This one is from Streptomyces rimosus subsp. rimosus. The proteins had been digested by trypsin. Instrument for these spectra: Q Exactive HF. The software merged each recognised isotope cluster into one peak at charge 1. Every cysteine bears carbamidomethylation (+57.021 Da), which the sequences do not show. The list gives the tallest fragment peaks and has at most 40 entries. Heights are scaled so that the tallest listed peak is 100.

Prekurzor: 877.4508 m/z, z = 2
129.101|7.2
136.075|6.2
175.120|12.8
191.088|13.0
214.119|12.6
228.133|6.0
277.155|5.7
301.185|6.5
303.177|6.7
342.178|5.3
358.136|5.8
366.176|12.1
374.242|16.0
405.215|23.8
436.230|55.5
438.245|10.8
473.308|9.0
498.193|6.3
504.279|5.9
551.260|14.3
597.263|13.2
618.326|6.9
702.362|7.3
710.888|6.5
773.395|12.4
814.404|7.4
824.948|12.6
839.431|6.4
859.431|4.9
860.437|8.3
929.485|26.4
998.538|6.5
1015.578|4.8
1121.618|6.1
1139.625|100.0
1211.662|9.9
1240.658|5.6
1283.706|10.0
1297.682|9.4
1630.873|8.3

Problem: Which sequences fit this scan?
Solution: VGGAGDGTPIGVATYHGPK
P(correct): 99%

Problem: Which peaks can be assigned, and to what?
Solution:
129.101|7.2 a2
136.075|6.2 Y immonium
175.120|12.8 unassigned
191.088|13.0 unassigned
214.119|12.6 b3
228.133|6.0 GVA internal
277.155|5.7 unassigned
301.185|6.5 y3
303.177|6.7 unassigned
342.178|5.3 b5
358.136|5.8 unassigned
366.176|12.1 unassigned
374.242|16.0 unassigned
405.215|23.8 unassigned
436.230|55.5 unassigned
438.245|10.8 y4
473.308|9.0 unassigned
498.193|6.3 unassigned
504.279|5.9 unassigned
551.260|14.3 unassigned
597.263|13.2 b8-H2O
618.326|6.9 unassigned
702.362|7.3 y6
710.888|6.5 unassigned
773.395|12.4 y7
814.404|7.4 unassigned
824.948|12.6 unassigned
839.431|6.4 unassigned
859.431|4.9 unassigned
860.437|8.3 unassigned
929.485|26.4 y9
998.538|6.5 unassigned
1015.578|4.8 unassigned
1121.618|6.1 y11-H2O
1139.625|100.0 y11
1211.662|9.9 unassigned
1240.658|5.6 y12
1283.706|10.0 unassigned
1297.682|9.4 y13
1630.873|8.3 unassigned

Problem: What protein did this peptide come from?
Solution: Esterase (SRIMR7_26560, A0ABY3Z5X5), residues 72 to 90.

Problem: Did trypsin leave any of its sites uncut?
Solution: It has none.

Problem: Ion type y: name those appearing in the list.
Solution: y3, y4, y6, y7, y9, y11, y12 and y13.